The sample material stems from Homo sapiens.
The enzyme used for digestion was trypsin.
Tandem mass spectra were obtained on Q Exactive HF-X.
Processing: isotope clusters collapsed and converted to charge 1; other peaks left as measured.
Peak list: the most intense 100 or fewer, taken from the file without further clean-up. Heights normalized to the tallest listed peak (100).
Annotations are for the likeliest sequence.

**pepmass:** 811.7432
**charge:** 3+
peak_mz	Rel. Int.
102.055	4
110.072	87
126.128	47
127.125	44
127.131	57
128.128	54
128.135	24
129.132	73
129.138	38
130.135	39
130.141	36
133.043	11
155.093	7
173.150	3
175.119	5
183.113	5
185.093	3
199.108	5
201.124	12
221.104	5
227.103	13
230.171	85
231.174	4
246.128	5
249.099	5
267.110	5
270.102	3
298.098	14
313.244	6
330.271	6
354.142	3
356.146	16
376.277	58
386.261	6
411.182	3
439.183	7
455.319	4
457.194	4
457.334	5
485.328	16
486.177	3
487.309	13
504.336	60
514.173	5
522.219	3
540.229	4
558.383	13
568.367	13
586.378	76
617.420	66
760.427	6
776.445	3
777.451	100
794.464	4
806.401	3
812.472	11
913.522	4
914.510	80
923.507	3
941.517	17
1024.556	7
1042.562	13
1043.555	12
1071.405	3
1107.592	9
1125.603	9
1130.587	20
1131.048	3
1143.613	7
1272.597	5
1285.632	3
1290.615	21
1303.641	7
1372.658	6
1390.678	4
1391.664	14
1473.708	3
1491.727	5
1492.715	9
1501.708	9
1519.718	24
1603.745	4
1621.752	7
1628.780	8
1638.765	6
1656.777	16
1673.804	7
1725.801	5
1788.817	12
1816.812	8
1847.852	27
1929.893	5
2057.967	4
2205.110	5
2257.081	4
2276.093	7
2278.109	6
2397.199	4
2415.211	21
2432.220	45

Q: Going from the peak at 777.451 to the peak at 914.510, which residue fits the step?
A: Gap 137.059: histidine (H), residue mass 137.059.

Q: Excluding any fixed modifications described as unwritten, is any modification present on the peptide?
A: Reportable modification: yes; a TMT 6/10/11-plex tag on K3, carbamidomethylation on C9, carbamidomethylation on C13 and a TMT 6/10/11-plex tag on K16.

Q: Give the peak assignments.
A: 376.277 y1 +K[TMT6plex], 504.336 y2 +Q, 617.420 y3 +L, 777.451 y4 +C[Carbamidomethyl], 914.510 y5 +H, 1130.587 y7 +SE, 1290.615 y8 +C[Carbamidomethyl], 1391.664 y9 +T, 1492.715 y10 +T, 1621.752 y11 +E, 1847.852 y13 +PE, 2205.110 y14 +K[TMT6plex], 586.378 b3 +EVK[TMT6plex], 941.517 b6 +PEE, 1042.562 b7 +T, 1143.613 b8 +T, 1303.641 b9 +C[Carbamidomethyl], 1390.678 b10 +S, 1519.718 b11 +E, 1656.777 b12 +H, 1816.812 b13 +C[Carbamidomethyl], 1929.893 b14 +L, 2057.967 b15 +Q, 487.309 y2-NH3, 760.427 y4-NH3, 1272.597 y8-H2O, 1603.745 y11-H2O, 568.367 b3-H2O, 794.464 b5-H2O, 923.507 b6-H2O, 1024.556 b7-H2O, 1125.603 b8-H2O, 1285.632 b9-H2O, 1372.658 b10-H2O, 1501.708 b11-H2O, 1638.765 b12-H2O, 102.055 a1, 201.124 a2, 558.383 a3, 913.522 a6, 1491.727 a11, 1628.780 a12, 1788.817 a13, 199.108 internal PE-CO, 227.103 internal PE, 249.099 internal EH-H2O, 267.110 internal EH, 270.102 internal HC[Carbamidomethyl]-CO, 298.098 internal HC[Carbamidomethyl], 354.142 internal SEH, 356.146 internal PEE, 411.182 internal HC[Carbamidomethyl]L, 455.319 internal K[TMT6plex]P, 457.194 internal PEET, 457.334 internal VK[TMT6plex], 514.173 internal C[Carbamidomethyl]SEH, 540.229 internal EHC[Carbamidomethyl]L, 110.072 imm(H), 133.043 imm(C(cam)), 230.171 cleaved tag, 126.128 reporter, 127.125 reporter, 127.131 reporter, 128.128 reporter, 128.135 reporter, 129.132 reporter, 129.138 reporter, 130.135 reporter, 130.141 reporter, 231.174 cleaved tag 13C

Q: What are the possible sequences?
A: EVK[TMT6plex]PEETTC[Carbamidomethyl]SEHC[Carbamidomethyl]LQK[TMT6plex]
Match confidence: 99%

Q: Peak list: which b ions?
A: b3, b6, b7, b8, b9, b10, b11, b12, b13, b14 and b15.

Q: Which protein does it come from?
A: Mitochondrial import inner membrane translocase subunit Tim9 (TIMM9, Q9Y5J7), residues 40 to 55.

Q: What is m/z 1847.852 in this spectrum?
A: The ion observed at m/z 1847.852 is y13. It represents the last 13 residues (PEETTCSEHCLQK), charge 1+.

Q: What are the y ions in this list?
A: y1, y2, y3, y4, y5, y7, y8, y9, y10, y11, y13 and y14.